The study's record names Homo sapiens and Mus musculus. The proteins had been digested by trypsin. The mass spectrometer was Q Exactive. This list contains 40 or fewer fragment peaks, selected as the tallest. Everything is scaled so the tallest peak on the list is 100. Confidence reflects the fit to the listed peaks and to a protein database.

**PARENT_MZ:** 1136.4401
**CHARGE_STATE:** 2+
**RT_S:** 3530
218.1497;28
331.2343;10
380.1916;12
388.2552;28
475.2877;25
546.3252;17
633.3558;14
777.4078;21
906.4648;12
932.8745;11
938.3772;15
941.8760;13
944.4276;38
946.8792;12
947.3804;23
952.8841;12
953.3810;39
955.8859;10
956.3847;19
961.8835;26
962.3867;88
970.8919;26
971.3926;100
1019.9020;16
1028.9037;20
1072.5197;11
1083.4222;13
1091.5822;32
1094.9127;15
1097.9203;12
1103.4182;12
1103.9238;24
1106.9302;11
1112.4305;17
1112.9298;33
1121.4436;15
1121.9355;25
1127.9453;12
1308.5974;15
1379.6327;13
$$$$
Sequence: SEDPPGQEAGSEEEGSSASGLAK plus an iron(III) ion in place of three protons (+52.911 Da), site not determined, fairly confident
Matched peaks:
  218.15 y2
  331.23 y3
  388.26 y4
  475.29 y5
  546.33 y6
  633.36 y7
  777.41 y9
  906.46 y10
  1308.60 y14
  1379.63 y15
  970.89 y20(2+)
  961.88 y20-H2O(2+)
  962.39 y20-NH3(2+)
  1019.90 y21-NH3(2+)
  380.19 internal PPGQ